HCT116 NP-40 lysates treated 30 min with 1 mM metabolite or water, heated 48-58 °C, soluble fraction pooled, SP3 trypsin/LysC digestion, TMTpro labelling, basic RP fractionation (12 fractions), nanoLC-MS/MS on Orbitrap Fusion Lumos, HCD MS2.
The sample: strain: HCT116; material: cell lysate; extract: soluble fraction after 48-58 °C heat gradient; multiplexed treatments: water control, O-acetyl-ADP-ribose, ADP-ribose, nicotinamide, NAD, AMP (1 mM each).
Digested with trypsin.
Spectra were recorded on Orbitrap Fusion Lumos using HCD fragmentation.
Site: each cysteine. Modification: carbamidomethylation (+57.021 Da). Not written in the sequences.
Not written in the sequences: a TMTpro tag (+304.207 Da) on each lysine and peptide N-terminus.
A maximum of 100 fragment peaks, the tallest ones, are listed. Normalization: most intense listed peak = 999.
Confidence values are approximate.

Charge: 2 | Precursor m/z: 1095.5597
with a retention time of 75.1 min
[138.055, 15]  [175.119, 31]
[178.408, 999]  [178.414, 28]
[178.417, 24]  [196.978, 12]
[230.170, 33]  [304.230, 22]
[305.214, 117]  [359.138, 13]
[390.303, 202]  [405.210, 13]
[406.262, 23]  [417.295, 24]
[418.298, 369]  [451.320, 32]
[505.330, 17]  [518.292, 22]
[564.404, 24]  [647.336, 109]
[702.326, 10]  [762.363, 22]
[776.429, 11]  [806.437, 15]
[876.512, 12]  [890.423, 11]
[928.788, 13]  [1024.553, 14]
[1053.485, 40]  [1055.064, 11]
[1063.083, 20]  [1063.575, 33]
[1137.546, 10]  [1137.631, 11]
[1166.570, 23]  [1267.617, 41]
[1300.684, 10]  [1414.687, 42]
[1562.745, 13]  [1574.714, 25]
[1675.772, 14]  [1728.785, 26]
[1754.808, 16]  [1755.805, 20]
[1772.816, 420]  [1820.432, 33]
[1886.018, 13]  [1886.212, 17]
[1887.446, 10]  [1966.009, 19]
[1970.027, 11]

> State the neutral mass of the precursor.
2189.105 Da, i.e. (m/z − 1.00728) × 2.

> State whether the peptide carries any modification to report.
The answer is no.

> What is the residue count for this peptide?
Its length is 15 residues.

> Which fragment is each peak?
175.119 (y1 +R), 405.210 (y3 +TE), 518.292 (y4 +I), 647.336 (y5 +E), 762.363 (y6 +D), 890.423 (y7 +Q), 1053.485 (y8 +Y), 1166.570 (y9 +L), 1267.617 (y10 +T), 1414.687 (y11 +F), 1574.714 (y12 +C), 1675.772 (y13 +T), 1772.816 (y14 +P), 418.298 (b1 +I), 776.429 (b4 +PTC), 1024.553 (b6 +FT), 1137.631 (b7 +L), 1300.684 (b8 +Y), 1754.808 (y14-H2O), 1755.805 (y14-NH3), 390.303 (a1), 359.138 (int. PTC), 305.214 (intact tag)

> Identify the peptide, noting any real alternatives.
IPTCFTLYQDEITER, high

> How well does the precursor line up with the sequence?
Referenced to the computed m/z of 1095.5572, the error is +2.3 ppm.